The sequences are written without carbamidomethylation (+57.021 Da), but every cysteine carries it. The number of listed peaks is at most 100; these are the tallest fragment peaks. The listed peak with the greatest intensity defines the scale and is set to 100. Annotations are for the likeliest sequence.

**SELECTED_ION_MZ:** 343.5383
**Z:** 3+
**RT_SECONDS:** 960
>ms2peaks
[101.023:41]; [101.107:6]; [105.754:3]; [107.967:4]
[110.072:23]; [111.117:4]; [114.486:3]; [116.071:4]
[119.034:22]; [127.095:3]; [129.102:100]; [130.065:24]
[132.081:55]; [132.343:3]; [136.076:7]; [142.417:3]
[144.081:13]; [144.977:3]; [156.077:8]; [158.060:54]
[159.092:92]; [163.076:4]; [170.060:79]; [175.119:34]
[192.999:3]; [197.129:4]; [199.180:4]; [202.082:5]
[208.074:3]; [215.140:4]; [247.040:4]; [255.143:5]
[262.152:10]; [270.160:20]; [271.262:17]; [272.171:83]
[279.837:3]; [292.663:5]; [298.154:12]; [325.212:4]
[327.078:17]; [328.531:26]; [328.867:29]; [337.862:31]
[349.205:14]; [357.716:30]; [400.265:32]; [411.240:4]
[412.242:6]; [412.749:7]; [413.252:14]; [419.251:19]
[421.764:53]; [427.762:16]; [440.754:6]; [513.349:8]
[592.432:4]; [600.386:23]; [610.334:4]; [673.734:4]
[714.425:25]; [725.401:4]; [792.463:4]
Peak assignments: y1 +R (175.12); y2 +P (272.17); y3 +K (400.27); y4 +L (513.35); y5 +S (600.39); y6 +N (714.43); y6(2+) (357.72); y7(2+) +K (421.76); y2-NH3 (255.14); y6-NH3(2+) (349.21); y7-NH3(2+) (413.25); b2-NH3 (298.15); prec-NH3(3+) (337.86); imm. K (101.11); imm. W (159.09)
Likeliest peptide: WKNSLKPR
Assignment confidence: confident
PTMs: none | Molecular formula: C47H77N15O11 | Calculated monoisotopic mass: 1027.5927 Da | Precursor error: +0.4 ppm | Matched intensity: 40% | Precursor neutral mass: 1027.593 Da

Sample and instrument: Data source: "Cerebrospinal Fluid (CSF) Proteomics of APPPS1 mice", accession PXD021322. organism=Mus musculus. The study explores proteome changes in the cerebrospinal fluid of APPPS1 transgenic mice, a model of β-amyloidosis, across age and disease. The aim is to relate cerebrospinal fluid protein changes to disease-state microglia signatures. Experimental condition: material: cerebrospinal fluid; time: adult. The protease here was trypsin. Spectra were acquired by HCD fragmentation; the instrument was Q Exactive.